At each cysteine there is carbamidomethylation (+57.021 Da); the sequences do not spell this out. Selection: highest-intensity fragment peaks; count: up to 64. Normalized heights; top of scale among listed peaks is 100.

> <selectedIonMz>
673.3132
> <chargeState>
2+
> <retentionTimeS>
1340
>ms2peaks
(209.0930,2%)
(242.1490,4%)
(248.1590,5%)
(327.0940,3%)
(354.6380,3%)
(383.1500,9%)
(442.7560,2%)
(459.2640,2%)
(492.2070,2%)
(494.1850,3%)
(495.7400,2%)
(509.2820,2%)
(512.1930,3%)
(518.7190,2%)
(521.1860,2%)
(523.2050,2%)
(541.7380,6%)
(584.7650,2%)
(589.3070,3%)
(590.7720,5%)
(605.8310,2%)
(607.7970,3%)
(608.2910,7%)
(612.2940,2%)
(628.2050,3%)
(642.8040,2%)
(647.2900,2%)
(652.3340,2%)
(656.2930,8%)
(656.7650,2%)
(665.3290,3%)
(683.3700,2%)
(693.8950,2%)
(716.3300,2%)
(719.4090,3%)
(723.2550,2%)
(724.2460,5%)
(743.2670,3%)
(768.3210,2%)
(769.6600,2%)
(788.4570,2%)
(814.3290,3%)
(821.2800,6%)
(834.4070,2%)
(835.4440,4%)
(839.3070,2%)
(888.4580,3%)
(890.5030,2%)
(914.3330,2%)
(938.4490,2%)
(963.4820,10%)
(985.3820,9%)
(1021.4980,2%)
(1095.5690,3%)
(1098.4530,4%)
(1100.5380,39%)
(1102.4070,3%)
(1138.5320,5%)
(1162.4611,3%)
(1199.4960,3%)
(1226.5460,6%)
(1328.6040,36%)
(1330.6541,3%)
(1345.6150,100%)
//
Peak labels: {"prec": 1345.6150, "y9": 1100.5380, "y8": 963.4820, "b8": 985.3820, "b3": 383.1500, "b7-NH3": 821.2800, "y2": 248.1590, "b6-NH3": 724.2460, "b9": 1098.4530, "y10++": 607.7970, "y6": 719.4090, "b4-H2O": 494.1850, "b10": 1199.4960, "b4": 512.1930, "b6-H2O": 723.2550, "PFIT internal": 459.2640}
Assignment: MNHEDNPFITK [near certain, 99%]
Molecular formula: C58H88N16O19S; Theoretical neutral mass: 1344.6132 Da; Bonds covered: 8 of 10; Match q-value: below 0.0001; Protein match: Replicative DNA helicase (SAMN05444388_10320, A0A1M7E2D5); Organism: Flavobacterium johnsoniae; Measured neutral mass: 1344.612 Da; Stretches of unproven order: N6-F8

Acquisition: The sample was sourced from Flavobacterium johnsoniae. Outer membrane fractions of Flavobacterium johnsoniae wild type and lolA1 or lolB1 deletion strains grown in rich CYE medium were compared by label-free proteomics. The aim was to see which outer membrane proteins and lipoproteins, especially gliding and Type IX secretion components, depend on LolA1 and LolB1. Proteins were subjected to digestion with trypsin. Acquisition was done on timsTOF Pro.